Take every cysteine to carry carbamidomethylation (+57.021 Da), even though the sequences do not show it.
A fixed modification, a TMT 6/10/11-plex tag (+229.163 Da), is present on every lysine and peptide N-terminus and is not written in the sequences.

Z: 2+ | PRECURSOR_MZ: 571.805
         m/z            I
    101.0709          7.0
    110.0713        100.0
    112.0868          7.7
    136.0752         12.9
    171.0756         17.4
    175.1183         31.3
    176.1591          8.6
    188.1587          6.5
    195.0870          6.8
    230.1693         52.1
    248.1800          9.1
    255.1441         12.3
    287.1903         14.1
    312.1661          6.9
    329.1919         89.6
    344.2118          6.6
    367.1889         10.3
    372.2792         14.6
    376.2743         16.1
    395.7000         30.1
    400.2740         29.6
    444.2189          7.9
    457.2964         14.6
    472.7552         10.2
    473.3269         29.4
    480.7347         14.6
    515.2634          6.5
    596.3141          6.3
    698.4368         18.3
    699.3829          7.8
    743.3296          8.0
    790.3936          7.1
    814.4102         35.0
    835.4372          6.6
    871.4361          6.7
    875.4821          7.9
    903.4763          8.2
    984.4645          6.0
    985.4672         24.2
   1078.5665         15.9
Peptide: GLP(+15.99)GEDGPR (likely)
Peak assignments: 112.0868 is R-NH3 immonium; 175.1183 is y1; 230.1693 is whole tag; 255.1441 is y2-NH3; 287.1903 is b1; 312.1661 is y3-NH3; 329.1919 is y3; 372.2792 is a2; 400.2740 is b2; 444.2189 is y4; 699.3829 is b5; 743.3296 is y7; 814.4102 is b6; 871.4361 is b7

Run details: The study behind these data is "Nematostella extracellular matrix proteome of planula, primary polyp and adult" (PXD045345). The sample derives from Nematostella vectensis. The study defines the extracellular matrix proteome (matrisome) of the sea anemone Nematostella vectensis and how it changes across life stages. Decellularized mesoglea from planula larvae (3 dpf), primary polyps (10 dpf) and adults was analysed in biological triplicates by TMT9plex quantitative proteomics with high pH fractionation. Sample conditions: material: decellularized mesoglea (extracellular matrix). Digestion: trypsin. Instrument: Q Exactive.